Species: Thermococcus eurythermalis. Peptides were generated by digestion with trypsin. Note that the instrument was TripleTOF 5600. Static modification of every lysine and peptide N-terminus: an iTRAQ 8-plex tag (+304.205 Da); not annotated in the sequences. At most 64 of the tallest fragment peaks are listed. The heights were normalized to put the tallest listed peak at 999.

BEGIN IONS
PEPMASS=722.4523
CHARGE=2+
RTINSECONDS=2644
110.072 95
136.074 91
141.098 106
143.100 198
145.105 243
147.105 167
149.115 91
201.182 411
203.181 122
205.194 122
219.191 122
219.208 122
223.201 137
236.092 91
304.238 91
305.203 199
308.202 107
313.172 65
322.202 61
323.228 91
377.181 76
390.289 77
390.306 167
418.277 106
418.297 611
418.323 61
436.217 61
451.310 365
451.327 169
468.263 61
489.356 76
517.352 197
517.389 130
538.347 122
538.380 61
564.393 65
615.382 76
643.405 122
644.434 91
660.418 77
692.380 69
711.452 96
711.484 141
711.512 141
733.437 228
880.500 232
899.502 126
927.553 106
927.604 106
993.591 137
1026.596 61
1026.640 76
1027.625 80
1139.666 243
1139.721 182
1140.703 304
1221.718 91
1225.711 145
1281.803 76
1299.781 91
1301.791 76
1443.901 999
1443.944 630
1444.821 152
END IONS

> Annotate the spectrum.
451.31  y1
564.39  y2
711.48  y3
927.55  y5
1026.60  y6
418.30  b1
517.35  b2
733.44  b4
880.50  b5
993.59  b6
390.31  a1
489.36  a2
1443.90  p

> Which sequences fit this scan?
#1 LVTDFLK: 99%

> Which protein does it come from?
Indolepyruvate oxidoreductase subunit IorA (TEU_04855, A0A097QTB9), residues 290 to 296.